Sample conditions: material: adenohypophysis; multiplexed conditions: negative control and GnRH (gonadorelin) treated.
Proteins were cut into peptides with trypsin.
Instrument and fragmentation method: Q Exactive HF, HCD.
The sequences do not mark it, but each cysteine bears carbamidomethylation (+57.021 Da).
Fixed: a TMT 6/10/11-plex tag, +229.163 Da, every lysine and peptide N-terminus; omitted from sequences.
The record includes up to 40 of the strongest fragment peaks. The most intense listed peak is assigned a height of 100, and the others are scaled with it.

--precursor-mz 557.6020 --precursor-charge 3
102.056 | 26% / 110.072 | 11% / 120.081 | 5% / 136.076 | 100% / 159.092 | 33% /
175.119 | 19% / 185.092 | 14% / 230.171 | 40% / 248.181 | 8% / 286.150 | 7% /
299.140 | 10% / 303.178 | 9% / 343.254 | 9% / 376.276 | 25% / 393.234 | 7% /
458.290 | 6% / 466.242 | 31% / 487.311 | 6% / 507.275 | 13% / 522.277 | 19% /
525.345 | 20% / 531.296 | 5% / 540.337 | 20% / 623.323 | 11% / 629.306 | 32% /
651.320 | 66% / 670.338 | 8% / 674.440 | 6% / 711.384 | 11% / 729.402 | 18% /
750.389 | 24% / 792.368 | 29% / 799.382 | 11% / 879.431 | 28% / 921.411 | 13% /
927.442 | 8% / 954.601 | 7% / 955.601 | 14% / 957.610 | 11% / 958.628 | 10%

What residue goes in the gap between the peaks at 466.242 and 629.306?
The separation is 163.064, consistent with tyrosine (Y) at residue mass 163.063.

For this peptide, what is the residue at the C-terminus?
R (arginine).

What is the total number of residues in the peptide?
10 residues long.

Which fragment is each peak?
136.08 = Y immonium; 651.32 = b3; 230.17 = whole tag; 629.31 = y4; 466.24 = y3; 792.37 = y5; 879.43 = b5; 102.06 = E immonium; 750.39 = b4; 522.28 = b2; 175.12 = y1; 921.41 = y6; 623.32 = a3; 303.18 = y2; 393.23 = b1; 286.15 = y2-NH3

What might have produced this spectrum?
1. YEEVEYYYQR, 99%

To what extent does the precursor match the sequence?
m/z calculated: 557.6015. Resulting error: +0.9 ppm.

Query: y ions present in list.
y1, y2, y3, y4, y5 and y6.

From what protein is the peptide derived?
Kinesin light chain 1 (Klc1, P37285), residues 355 to 364 (shared; other genes: 1).